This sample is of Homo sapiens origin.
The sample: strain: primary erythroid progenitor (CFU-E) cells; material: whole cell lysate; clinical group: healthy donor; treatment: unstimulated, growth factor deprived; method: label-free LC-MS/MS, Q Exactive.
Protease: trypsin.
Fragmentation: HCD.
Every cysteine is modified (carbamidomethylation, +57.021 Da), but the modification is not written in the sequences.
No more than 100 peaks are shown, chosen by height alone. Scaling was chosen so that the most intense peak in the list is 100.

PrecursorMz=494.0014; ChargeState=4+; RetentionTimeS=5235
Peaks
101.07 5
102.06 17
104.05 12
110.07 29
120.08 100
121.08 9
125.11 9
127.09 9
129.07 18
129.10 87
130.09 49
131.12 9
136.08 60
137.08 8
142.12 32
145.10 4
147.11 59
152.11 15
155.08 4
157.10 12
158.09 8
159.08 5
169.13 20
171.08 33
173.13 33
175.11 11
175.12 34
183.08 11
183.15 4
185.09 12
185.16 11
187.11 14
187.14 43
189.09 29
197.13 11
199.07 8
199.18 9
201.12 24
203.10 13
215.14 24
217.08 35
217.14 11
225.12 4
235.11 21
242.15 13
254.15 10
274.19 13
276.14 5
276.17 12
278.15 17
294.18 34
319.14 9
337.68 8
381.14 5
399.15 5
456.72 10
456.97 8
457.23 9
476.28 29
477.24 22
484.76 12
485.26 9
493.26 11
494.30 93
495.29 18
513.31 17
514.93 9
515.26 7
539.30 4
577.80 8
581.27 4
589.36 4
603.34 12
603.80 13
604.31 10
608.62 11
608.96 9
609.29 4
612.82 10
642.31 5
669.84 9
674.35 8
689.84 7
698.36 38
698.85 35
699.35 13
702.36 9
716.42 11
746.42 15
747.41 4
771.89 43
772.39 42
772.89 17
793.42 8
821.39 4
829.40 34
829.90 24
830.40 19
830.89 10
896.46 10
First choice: LTTDFGNAEKTDRFVMK
How sure: firm
Other possibilities: none
Modified residues: none
Formula: C86H137N23O28S
Error: +2.1 ppm
Matched intensity: 41%
Bonds covered: 9 of 16
Source protein: Transferrin receptor protein 1 (TFRC, P02786)
Position in protein: 656-672
Residues the ladder does not order: L1-T2, A8-K10, T11-V15
Peak identities: 120.08 Imm-F, 129.10 y1-H2O, 147.11 y1, 130.09 y1-NH3, 771.89 y13++, 187.14 a2, 772.39 y13++ isotope, 698.36 y12++, 698.85 y12++ isotope, 829.40 y14++, 829.90 y14++ isotope, 215.14 b2, 830.40 y14++ 2nd isotope, 278.15 y2, 772.89 y13++ 2nd isotope, 102.06 Imm-E, 104.05 Imm-M, 197.13 b2-H2O, 612.82 y10++, 896.46 y7, 121.08 Imm-F isotope, 669.84 y11++, 514.93 y13+++, 319.14 internal-FGN, 515.26 y13+++ isotope, 689.84 y12-NH3++, 581.27 b11-NH3++